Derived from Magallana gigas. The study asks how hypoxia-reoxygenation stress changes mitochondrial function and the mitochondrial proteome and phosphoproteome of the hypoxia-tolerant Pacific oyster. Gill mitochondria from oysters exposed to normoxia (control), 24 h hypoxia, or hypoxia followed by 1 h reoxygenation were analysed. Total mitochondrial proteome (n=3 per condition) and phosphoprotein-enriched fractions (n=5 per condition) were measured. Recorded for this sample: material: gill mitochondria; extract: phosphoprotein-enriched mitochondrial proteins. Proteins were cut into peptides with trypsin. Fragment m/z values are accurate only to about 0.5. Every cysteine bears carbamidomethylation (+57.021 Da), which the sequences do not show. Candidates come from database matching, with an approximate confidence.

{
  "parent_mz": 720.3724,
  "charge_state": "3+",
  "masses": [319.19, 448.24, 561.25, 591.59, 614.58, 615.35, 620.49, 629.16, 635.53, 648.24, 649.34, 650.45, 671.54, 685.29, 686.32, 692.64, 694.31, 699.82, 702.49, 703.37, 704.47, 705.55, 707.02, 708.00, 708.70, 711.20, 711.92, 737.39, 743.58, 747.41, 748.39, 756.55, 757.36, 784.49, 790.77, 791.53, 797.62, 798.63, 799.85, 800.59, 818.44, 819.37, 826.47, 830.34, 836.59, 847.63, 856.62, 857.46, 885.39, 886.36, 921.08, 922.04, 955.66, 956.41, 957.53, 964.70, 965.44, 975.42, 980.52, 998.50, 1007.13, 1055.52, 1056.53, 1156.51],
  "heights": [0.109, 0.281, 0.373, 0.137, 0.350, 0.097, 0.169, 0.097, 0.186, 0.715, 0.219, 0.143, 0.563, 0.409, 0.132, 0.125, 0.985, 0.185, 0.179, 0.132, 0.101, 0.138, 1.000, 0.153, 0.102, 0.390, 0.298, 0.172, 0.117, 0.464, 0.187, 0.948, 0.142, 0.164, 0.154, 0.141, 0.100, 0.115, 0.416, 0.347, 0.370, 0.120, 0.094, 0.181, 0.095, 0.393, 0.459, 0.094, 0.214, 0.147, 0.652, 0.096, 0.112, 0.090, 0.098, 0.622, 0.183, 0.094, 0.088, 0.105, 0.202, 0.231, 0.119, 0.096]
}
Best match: YPREEDLPDLLAVSIESGR
Estimated confidence: 99%
Modifications: none; Calculated monoisotopic mass: 2158.0906 Da; Mass error: +2.2 ppm; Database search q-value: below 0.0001; Observed mass: 2158.095 Da; Residues whose order the peaks leave open: P2-D6, P8-L11, G18-R19
Identified fragments:
319.19: y3
448.24: y4
561.25: y5
648.24: y6
747.41: y7
818.44: y8
629.16: y12(2+)
685.29: y13(2+)
998.50: y18(2+)
671.54: b11(2+)
707.02: b12(2+)
756.55: b13(2+)
799.85: b14(2+)
856.62: b15(2+)
921.08: b16(2+)
964.70: b17(2+)
885.39: b7-H2O
847.63: b15-H2O(2+)
955.66: b17-H2O(2+)
649.34: y6 13C
748.39: y7 13C
819.37: y8 13C